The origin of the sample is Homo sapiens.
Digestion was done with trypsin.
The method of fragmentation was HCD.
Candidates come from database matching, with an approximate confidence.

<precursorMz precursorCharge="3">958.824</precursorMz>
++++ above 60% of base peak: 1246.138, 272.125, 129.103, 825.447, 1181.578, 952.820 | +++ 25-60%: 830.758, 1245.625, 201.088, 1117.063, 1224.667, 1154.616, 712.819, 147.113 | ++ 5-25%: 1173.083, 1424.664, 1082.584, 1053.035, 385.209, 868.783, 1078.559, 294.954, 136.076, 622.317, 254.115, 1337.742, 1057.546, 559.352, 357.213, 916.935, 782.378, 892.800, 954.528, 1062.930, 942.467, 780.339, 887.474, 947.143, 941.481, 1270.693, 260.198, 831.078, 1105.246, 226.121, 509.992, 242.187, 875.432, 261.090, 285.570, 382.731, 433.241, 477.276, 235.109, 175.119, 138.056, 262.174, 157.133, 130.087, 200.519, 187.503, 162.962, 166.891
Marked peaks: 147.113 [y1], 260.198 [y2], 559.352 [y5], 825.447 [y7], 477.276 [y8^2], 1082.584 [y9], 1224.667 [y11], 1337.742 [y12], 1117.063 [y19^2], 1181.578 [y20^2], 1245.625 [y21^2], 201.088 [b2], 272.125 [b3], 385.209 [b4], 712.819 [b12^2], 129.103 [y1-H2O], 130.087 [y1-NH3], 242.187 [y2-H2O], 1173.083 [y20-NH3^2], 254.115 [b3-H2O], 357.213 [a4], 952.820 [p-H2O^3], 261.090 [internal ME], 136.076 [imm Y]
Likeliest peptide: EAAIKEETEYMELLAAEKHQ(+0.98)VEALK [99%]
Mods: deamidation on Q20
Explained intensity: 57%
Bonds covered: 14 of 24
Organism: Homo sapiens